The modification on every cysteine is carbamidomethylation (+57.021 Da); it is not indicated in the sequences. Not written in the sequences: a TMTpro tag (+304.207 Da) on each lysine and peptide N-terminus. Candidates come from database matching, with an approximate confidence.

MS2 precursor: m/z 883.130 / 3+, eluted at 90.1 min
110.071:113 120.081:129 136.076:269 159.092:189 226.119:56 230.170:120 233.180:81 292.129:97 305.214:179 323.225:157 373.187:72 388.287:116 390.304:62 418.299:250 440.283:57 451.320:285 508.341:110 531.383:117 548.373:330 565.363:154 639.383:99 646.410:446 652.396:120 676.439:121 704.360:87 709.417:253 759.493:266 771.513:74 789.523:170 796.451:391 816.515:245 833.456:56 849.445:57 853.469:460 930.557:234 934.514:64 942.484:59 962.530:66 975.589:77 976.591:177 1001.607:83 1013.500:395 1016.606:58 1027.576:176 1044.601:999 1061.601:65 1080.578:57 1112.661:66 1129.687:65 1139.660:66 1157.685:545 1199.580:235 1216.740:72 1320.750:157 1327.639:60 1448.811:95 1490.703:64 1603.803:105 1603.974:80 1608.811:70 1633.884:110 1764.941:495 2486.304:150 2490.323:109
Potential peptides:
  ILDLGNNIYQWCGSGSNK, very high, 99%
Modifications: only the fixed ones; Calculated monoisotopic mass: 2646.3721 Da; Bonds covered: 17 of 17; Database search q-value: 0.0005; Protein match: Gelsolin (Gsn, Q68FP1); Position in protein: 215-232; Taxon: Rattus norvegicus; Observed mass: 2646.368 Da; Order taken from the database: none
What each peak is:
136.076 Imm-Y
159.092 Imm-W
292.129 internal-YQ
305.214 whole tag
390.304 a1
418.299 b1
451.320 y1
531.383 b2
565.363 y2
646.410 b3
652.396 y3
709.417 y4
759.493 b4
796.451 y5
816.515 b5
853.469 y6
930.557 b6
1013.500 y7
1016.606 a7
1027.576 b7-NH3
1044.601 b7
1129.687 a8
1157.685 b8
1199.580 y8
1320.750 b9
1327.639 y9
1448.811 b10
1490.703 y10

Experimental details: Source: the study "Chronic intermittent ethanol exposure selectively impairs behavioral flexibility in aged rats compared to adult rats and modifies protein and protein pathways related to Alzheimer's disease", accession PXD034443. The sample is from Rattus norvegicus. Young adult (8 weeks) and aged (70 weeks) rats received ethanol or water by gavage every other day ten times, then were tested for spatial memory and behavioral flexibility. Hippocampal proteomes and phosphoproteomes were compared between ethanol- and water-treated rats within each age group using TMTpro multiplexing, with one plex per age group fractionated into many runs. Sample details: material: hippocampus; time: aged (70 weeks old at start); tmt mix: ethanol gavage and water gavage rats; fraction: 5. The protease used was trypsin. The instrument used was Q Exactive HF.